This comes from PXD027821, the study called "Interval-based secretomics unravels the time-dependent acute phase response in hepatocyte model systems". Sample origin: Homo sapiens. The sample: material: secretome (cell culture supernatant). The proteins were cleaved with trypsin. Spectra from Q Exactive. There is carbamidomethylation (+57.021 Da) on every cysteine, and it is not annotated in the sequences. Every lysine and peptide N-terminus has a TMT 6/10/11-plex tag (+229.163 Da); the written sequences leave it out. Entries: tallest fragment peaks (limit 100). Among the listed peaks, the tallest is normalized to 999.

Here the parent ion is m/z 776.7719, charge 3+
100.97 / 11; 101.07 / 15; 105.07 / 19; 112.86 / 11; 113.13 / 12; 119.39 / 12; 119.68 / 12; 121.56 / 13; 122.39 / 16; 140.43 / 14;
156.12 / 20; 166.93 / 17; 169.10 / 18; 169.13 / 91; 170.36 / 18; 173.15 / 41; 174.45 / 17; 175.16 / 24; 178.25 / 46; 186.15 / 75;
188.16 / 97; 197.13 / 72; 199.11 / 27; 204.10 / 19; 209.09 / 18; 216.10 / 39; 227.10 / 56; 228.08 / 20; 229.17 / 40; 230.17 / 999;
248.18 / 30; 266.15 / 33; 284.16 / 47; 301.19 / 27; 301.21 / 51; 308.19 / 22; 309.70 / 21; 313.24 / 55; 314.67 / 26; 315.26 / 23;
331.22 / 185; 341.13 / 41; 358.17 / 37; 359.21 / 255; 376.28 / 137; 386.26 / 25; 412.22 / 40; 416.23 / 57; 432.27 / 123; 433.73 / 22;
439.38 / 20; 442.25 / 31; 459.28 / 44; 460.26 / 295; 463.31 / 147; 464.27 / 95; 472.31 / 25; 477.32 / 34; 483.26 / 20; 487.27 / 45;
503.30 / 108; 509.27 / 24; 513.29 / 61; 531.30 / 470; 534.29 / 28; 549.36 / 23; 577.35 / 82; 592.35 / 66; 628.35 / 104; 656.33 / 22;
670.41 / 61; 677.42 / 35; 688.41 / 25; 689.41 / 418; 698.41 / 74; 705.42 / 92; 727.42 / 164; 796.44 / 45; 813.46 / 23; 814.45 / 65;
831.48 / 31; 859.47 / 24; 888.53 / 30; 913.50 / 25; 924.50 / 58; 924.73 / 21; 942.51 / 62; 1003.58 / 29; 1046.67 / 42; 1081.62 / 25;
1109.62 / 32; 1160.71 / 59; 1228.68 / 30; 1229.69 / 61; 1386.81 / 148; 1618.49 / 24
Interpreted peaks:
y1 +K: 376.28
y2 +S: 463.31
y3 +E: 592.35
y4 +P: 689.41
y5 +K: 1046.67
y6 +N: 1160.71
y8 +PE: 1386.81
b1 +E: 359.21
b2 +T: 460.26
b3 +A: 531.30
b4 +P: 628.35
b5 +V: 727.42
b6 +S: 814.45
b7 +Q: 942.51
b2-18: 442.25
b3-18: 513.29
b6-18: 796.44
b7-18: 924.50
a1: 331.22
a2: 432.27
a3: 503.30
internal-AP: 169.10
internal-PV-28: 169.13
internal-PV: 197.13
internal-PE-28: 199.11
internal-PE-18: 209.09
internal-SQ: 216.10
internal-PE: 227.10
internal-PVS-18: 266.15
internal-PVS: 284.16
internal-PVSQ: 412.22
internal-PVSQP: 509.27
internal-PENK: 698.41
imm Q: 101.07
tag ion: 230.17
Candidates, best first:
#1 ETAPVSQPENKPESK: 0.99
PTMs: only the fixed ones | Elemental formula: C93[13C]12H173N22[15N]3O33 | Theoretical neutral mass: 2327.2941 Da | Organism: Homo sapiens | Order not fixed by the main ion series: P8-E9